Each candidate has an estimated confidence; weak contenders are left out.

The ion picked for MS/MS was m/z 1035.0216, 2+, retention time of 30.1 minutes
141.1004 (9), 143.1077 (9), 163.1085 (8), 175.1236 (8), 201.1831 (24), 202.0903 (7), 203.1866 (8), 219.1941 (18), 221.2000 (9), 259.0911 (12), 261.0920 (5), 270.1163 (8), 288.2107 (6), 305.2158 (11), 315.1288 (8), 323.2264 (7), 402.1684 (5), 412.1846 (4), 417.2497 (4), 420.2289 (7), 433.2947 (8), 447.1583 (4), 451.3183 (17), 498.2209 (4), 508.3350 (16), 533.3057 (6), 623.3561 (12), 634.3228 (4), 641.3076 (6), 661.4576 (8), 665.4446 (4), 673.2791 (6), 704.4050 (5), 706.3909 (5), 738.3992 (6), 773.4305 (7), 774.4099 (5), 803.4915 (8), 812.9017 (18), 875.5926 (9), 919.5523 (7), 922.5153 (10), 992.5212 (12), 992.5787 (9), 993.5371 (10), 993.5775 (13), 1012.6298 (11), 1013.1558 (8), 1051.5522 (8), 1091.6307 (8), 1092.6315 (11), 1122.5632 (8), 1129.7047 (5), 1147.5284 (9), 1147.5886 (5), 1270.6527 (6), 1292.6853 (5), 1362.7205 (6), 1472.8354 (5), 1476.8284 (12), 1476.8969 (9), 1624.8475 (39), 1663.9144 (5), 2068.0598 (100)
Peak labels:
y1: 451.3183
y2: 508.3350
b2: 533.3057
y3: 623.3561
y4: 738.3992
y6: 922.5153
y7: 1051.5522
y10: 1292.6853
Call: (+304.21)-PMEDGLAEAIDDGK(+304.21)
Certainty: very likely
Modified residues: an iTRAQ 8-plex tag on the N-terminus and an iTRAQ 8-plex tag on K14; Chemical formula: C74[13C]14H145N21[15N]2O31S; Precursor error: -15.5 ppm; Explained intensity: 12%; Bond coverage: 8 of 13; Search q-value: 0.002; Observed mass: 2068.029 Da; Order not shown by the fragments: P1-M2, E3-D4, G5-A7, A9-I10

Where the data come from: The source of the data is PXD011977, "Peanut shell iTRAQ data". The sample comes from Arachis hypogaea. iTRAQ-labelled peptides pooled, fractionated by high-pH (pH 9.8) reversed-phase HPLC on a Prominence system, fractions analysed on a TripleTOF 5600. Recorded for this sample: run type: fraction series; material: shell; extract: high-pH reversed-phase peptide fraction; itraq channels: mixed treatment conditions. Proteins were subjected to digestion with trypsin. Acquisition instrument: TripleTOF 5600.